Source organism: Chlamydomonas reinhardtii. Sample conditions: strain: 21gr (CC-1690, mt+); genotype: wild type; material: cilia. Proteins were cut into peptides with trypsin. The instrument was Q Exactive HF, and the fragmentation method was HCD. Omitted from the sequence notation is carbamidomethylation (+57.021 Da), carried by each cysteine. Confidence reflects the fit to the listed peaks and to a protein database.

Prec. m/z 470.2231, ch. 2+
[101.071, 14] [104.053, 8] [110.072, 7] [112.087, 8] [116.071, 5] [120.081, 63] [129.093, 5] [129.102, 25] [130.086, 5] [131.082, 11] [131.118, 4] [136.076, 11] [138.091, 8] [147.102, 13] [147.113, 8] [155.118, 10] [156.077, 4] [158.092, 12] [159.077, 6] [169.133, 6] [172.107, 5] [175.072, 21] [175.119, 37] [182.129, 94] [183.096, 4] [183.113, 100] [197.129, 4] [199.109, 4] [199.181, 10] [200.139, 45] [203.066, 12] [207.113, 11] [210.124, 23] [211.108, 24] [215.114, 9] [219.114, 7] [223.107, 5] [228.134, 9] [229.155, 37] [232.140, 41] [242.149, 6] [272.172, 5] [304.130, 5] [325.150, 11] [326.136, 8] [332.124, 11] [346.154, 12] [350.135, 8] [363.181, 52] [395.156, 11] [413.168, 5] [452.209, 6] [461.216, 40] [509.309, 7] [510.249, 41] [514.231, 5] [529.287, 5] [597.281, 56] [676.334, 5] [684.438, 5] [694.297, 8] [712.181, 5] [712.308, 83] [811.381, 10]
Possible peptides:
1. QVDSFMGR	0.99
Mods: none
Monoisotopic mass: 938.4280 Da
Bond coverage: 7 of 7
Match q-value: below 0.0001
Protein: cGMP-dependent protein kinase (CPKG1, Q695H0)
Residues: 528-535
Taxon: Chlamydomonas reinhardtii
Neutral mass: 938.432 Da
Assigned peaks: 101.071 is a1; 104.053 is immonium M; 112.087 is immonium R-NH3; 120.081 is immonium F; 158.092 is y1-NH3; 175.072 is internal DS-CO; 175.119 is y1; 200.139 is a2; 203.066 is internal DS; 210.124 is b2-H2O; 211.108 is b2-NH3; 215.114 is y2-NH3; 228.134 is b2; 232.140 is y2; 325.150 is b3-H2O; 326.136 is b3-NH3; 332.124 is internal DSF-H2O; 346.154 is y3-NH3; 350.135 is internal DSF; 363.181 is y3; 413.168 is b4-NH3; 461.216 is prec-H2O^2; 510.249 is y4; 597.281 is y5; 694.297 is y6-H2O; 712.308 is y6; 811.381 is y7